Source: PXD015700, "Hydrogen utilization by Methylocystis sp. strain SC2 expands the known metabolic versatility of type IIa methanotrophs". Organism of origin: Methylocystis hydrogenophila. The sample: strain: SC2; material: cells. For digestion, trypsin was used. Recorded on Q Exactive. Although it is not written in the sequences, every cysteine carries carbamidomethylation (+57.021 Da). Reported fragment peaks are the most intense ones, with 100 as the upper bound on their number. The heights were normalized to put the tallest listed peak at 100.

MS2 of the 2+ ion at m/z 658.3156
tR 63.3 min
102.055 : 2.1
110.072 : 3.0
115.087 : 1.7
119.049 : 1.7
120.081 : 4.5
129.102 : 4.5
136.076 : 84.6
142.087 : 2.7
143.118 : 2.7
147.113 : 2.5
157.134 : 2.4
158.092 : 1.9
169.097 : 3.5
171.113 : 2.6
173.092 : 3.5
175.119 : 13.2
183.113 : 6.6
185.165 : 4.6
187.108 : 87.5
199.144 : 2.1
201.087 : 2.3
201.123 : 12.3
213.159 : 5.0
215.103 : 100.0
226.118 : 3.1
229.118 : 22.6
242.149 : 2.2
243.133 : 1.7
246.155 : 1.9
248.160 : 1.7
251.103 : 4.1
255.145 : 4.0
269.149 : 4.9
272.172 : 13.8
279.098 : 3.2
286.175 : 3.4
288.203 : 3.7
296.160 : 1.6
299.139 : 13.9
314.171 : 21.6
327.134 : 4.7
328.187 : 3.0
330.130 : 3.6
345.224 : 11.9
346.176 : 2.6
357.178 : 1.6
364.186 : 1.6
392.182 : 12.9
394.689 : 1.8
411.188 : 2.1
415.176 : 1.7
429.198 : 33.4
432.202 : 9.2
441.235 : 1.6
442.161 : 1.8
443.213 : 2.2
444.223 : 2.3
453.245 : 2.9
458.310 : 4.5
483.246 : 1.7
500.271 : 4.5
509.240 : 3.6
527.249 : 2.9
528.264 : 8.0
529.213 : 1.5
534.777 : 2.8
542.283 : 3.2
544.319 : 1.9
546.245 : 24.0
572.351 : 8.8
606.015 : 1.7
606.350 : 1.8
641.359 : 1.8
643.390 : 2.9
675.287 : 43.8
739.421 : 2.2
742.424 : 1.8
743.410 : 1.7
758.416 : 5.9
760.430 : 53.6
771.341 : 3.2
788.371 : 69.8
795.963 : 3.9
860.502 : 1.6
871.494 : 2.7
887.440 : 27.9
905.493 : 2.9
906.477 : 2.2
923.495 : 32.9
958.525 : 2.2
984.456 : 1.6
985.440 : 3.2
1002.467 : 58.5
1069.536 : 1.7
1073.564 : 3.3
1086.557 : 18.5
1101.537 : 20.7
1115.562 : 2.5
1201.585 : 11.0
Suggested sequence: DVVDVLENCPR, probability 0.99
Modified residues: only the fixed ones; Theoretical neutral mass: 1314.6238 Da; Error: -5.4 ppm; Explained intensity: 57%; Bond coverage: 9 of 10
Identified fragments: 215.103: b2; 187.108: a2; 788.371: y6; 1002.467: y8; 675.287: y5; 429.198: b4; 887.440: y7; 546.245: y4; 314.171: b3; 1101.537: y9; 272.172: y2; 175.119: y1; 432.202: y3; 528.264: b5; 213.159: internal VL; 185.165: internal VL-CO; 500.271: a5; 255.145: y2-NH3; 286.175: a3; 985.440: y8-NH3; 771.341: y6-NH3; 328.187: internal DVL; 444.223: y7++; 199.144: internal VV; 411.188: b4-H2O; 102.055: immonium E; 158.092: y1-NH3; 394.689: y6++; 243.133: internal LE; 415.176: y3-NH3; 984.456: y8-H2O; 357.178: internal LEN; 296.160: b3-H2O; 529.213: y4-NH3
Likely also present: LDYYTSNIGLR, charge 2, m/z 657.84; its peaks: 229.118: b2; 288.203: y2; 345.224: y3; 392.182: b3; 458.310: y4; 572.351: y5; 760.430: y7; 923.495: y8; 1086.557: y9; 1201.585: y10